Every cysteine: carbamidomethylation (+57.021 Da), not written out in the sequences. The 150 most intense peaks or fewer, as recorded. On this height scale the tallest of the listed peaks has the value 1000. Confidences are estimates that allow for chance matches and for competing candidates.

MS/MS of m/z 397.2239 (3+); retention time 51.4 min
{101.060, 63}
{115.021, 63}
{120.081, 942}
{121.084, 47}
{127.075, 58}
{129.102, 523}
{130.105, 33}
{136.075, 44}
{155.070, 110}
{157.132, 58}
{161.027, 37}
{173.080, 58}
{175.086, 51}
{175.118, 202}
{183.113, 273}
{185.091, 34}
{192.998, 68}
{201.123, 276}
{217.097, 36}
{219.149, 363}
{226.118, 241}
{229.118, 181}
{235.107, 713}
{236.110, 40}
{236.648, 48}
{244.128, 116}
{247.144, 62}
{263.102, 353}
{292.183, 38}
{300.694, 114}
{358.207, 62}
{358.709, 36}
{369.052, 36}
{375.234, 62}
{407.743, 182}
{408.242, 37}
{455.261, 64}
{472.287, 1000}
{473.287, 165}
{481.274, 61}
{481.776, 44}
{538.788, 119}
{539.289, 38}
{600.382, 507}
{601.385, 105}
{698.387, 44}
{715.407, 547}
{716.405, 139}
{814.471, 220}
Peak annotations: 120.08 = F immonium, 121.08 = F immonium isotope, 175.12 = y1, 185.09 = int. PS, 201.12 = a2, 219.15 = int. FV-CO, 229.12 = b2, 235.11 = int. DF-CO, 236.11 = int. DF-CO isotope, 236.65 = y4++, 244.13 = int. DK, 247.14 = int. FV, 263.10 = int. DF, 292.18 = y5-NH3++, 300.69 = y5++, 358.21 = y6++, 358.71 = y6++ isotope, 375.23 = y3, 407.74 = y7++, 408.24 = y7++ isotope, 455.26 = y4-NH3, 472.29 = y4, 473.29 = y4 isotope, 481.27 = y8++, 481.78 = y8++ isotope, 538.79 = y9++, 539.29 = y9++ isotope, 600.38 = y5, 601.39 = y5 isotope, 698.39 = y6-NH3, 715.41 = y6, 716.41 = y6 isotope, 814.47 = y7
Proposed peptides: {"LDFVDKPSLR": "99%"}
Modifications: none
Formula: C54H88N14O16
Calculated monoisotopic mass: 1188.6503 Da
Precursor error: -0.3 ppm
Intensity explained: 80%
Bonds covered: 8 of 9
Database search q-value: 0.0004
Neutral mass: 1188.650 Da

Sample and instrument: The enzyme used for digestion was trypsin. Fragmentation by HCD; spectra measured on orbitrap.